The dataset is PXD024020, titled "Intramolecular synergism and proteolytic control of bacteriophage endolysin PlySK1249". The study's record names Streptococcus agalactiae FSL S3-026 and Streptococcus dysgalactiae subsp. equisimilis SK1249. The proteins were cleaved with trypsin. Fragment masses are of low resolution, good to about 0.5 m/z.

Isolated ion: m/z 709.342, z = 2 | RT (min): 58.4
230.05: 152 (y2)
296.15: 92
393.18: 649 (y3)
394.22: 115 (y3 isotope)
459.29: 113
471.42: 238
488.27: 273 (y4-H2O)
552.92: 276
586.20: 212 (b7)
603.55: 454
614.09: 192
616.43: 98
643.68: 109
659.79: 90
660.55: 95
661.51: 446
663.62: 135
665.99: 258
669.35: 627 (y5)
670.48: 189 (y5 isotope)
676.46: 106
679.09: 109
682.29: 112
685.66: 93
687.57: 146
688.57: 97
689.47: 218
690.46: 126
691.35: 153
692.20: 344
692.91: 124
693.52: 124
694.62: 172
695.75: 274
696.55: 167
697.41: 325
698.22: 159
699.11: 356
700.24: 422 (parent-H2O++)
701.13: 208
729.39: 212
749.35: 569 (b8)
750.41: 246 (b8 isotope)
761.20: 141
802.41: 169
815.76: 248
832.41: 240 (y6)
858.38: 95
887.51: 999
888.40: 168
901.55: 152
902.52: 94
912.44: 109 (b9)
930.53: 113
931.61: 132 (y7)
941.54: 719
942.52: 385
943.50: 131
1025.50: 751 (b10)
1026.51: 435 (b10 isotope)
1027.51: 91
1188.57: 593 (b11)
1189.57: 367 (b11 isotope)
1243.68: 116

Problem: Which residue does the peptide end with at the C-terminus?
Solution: It is asparagine (N).

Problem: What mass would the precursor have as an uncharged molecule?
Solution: Computed: 1416.669 Da. Method: (m/z − 1.00728) × 2.

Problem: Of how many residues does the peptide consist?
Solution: Peptide length = 13 residues.

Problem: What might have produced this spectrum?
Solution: PSASGSVYYIYPN
Conf.: high, 90%
Runners-up: -

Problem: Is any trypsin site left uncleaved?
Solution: Missed cleavages: none.